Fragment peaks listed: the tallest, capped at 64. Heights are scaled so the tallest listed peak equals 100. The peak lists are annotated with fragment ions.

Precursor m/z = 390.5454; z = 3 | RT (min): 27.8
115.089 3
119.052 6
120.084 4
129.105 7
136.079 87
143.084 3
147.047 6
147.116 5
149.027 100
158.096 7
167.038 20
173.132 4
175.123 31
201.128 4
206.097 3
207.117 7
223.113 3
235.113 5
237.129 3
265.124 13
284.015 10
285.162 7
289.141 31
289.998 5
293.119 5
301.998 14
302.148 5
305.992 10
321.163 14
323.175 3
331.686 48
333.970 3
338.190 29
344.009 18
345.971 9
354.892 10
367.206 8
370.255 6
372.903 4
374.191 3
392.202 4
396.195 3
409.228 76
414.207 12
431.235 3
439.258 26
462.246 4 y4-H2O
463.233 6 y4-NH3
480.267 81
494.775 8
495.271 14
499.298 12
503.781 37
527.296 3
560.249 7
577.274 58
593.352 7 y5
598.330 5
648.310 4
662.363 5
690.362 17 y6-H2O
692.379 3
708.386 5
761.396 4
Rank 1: [Acetyl]-YKKDIAAYR (0.60)
Neutral mass: 1168.614 Da

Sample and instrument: The sample comes from Homo sapiens. The proteins were cleaved with trypsin. Fragment ions were generated by HCD.